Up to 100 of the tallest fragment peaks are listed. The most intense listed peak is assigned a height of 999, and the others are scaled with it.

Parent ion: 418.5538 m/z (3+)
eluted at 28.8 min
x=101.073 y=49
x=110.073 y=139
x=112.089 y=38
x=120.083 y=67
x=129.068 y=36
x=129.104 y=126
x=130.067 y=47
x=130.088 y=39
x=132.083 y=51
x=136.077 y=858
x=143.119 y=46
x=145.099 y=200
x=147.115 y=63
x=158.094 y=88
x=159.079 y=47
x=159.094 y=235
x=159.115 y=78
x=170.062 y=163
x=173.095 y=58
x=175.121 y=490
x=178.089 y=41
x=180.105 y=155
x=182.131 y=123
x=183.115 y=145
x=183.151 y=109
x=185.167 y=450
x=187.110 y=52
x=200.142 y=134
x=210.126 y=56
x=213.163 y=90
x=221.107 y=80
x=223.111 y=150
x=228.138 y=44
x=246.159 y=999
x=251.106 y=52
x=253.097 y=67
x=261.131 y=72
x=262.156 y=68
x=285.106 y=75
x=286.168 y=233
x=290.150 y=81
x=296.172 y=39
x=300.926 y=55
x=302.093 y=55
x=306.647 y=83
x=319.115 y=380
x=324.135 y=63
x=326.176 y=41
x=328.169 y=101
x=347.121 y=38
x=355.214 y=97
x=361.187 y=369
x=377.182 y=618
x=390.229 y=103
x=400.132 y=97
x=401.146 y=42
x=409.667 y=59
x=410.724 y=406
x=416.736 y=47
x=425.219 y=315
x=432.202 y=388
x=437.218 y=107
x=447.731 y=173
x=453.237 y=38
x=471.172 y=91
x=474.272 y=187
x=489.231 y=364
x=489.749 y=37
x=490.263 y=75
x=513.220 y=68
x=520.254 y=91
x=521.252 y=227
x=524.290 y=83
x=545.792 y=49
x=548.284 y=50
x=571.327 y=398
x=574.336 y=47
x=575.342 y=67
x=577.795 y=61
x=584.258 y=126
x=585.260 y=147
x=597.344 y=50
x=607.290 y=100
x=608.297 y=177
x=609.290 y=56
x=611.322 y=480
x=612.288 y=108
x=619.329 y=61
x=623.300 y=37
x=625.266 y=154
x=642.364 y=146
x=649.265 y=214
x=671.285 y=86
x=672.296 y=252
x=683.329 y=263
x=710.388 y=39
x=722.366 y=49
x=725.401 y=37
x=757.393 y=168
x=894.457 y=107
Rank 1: VIM[+15.9949]HDAPIDAR 99%
Monoisotopic mass: 1252.6234 Da
Error: +12.9 ppm
Share of listed intensity explained: 36%
Backbone bonds with an ion: 10 of 10
Measured neutral mass: 1252.640 Da
Fragment ions: imm H 110.07 | imm R-NH3 112.09 | y_1-NH3+ 158.09 | y_1+ 175.12 | a_2+ 185.17 | b_2+ 213.16 | y_2+ 246.16 | y_5++ 286.17 | b_5++ 306.65 | internal-HDA 324.14 | internal-PID 326.18 | y_3+ 361.19 | internal-M[+15.9949]HD 400.13 | y_8++ 447.73 | internal-M[+15.9949]HDA 471.17 | y_4+ 474.27 | internal-IM[+15.9949]HD 513.22 | y_9++ 521.25 | y_10-CH4SO++ 545.79 | y_5+ 571.33 | y_10++ 577.80 | b_5+ 612.29 | b_6-CH4SO+ 619.33 | y_6+ 642.36 | b_6+ 683.33 | y_7+ 757.39 | y_8+ 894.46

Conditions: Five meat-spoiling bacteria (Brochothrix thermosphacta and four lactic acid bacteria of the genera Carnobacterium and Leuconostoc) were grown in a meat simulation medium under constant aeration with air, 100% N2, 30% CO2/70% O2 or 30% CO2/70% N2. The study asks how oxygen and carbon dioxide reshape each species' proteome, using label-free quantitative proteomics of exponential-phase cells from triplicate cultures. Digestion of the proteins employed trypsin. The spectra come from Q Exactive HF-X, and fragmentation was by HCD.